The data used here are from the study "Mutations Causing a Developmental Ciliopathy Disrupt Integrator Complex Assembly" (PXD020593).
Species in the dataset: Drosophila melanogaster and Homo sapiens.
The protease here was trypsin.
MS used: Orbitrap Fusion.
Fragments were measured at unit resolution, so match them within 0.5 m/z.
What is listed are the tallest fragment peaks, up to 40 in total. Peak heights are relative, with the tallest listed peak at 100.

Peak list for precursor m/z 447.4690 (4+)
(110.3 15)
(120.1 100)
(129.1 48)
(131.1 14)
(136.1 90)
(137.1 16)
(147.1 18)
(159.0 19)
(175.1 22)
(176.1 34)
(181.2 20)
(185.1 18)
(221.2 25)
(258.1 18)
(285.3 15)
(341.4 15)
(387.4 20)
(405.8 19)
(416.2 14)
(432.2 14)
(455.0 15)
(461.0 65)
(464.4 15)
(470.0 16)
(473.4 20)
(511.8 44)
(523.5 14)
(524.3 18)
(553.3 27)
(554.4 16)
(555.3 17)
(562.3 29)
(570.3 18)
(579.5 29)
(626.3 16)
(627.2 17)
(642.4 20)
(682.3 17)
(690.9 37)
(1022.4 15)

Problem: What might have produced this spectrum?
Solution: FTGTPC(cam)TPDKEHQLR [0.99]

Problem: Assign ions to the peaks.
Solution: immonium H (110.3) | immonium F (120.1) | y1 (175.1) | a2 (221.2) | y6 2+ (405.8) | y3 (416.2) | b8 2+ (432.2) | y11 3+ (461.0) | y8 2+ (511.8) | y4 or b10 2+ (553.3) | y9 2+ (562.3) | y10 2+ (642.4) | y5 (682.3) | y11 2+ (690.9) | y8 (1022.4)

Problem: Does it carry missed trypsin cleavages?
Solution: Missed cleavages: 1; C-terminal to K10.

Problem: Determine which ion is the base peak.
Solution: The ion at m/z 120.1 is immonium F, corresponding to the immonium ion of phenylalanine.

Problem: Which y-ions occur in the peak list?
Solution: y1, y3, y5, y6, y8, y9, y10 and y11.

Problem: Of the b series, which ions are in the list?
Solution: b8.